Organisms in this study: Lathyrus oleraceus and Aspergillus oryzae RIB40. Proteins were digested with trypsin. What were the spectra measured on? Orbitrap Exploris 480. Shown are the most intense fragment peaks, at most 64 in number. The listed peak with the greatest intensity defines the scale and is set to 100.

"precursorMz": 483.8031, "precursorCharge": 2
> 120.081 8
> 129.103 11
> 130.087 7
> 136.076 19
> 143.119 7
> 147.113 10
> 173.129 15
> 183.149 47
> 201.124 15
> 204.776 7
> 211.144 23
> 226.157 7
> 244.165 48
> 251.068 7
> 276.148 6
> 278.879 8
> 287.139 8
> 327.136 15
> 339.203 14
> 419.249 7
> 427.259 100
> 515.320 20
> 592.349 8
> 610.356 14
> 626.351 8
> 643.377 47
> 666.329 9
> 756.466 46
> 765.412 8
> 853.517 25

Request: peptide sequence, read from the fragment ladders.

The precursor at m/z 483.8031, charge 2+, has a neutral mass of 965.592 Da.

y-ion series, C-terminus onward, starting at 19.018 (water plus a proton):
y1 147.113: +128.095 = K
y2 244.165: +97.052 = P
y ion 515.320: +271.155 = an unassigned stretch
y ion 643.377: +128.057 = Q
y ion 756.466: +113.089 = L/I
y ion 853.517: +97.051 = P
Difference between MH+ and the last y ion: 113.08 = L/I

b series from the N-terminal end, starting value H+ (1.007):
b2 211.144: +210.137 = a gap (could be L/I + P, in either order)
b ion 610.356: +399.212 = an unassigned stretch
End of the b ladder to MH+ - H2O: 338.23 = an unassigned stretch

The complement of y 515.320 lies 158.07 from b 610.356: a gap (could be A + S, or G + T, in either order)
The complement of y 244.165 lies 113.09 from b 610.356: L/I

The steps fix LPLQ<gap 158.07>LPK, where a mass stands for residues that they leave open. L = Leu or Ile.

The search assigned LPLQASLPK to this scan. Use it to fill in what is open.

- AS: calculated 158.069, observed 158.07
Whole peptide: calculated 965.591 Da, measured 965.592.

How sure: 99%
Assignments: 427.259 = y8^2, 244.165 = y2, 183.149 = a2, 643.377 = y6, 756.466 = y7, 853.517 = y8, 211.144 = b2, 515.320 = y5, 173.129 = SL-CO internal, 201.124 = SL internal, 610.356 = b6, 339.203 = PLQ internal, 129.103 = y1-H2O, 147.113 = y1, 626.351 = y6-NH3, 592.349 = b6-H2O, 226.157 = y2-H2O, 130.087 = y1-NH3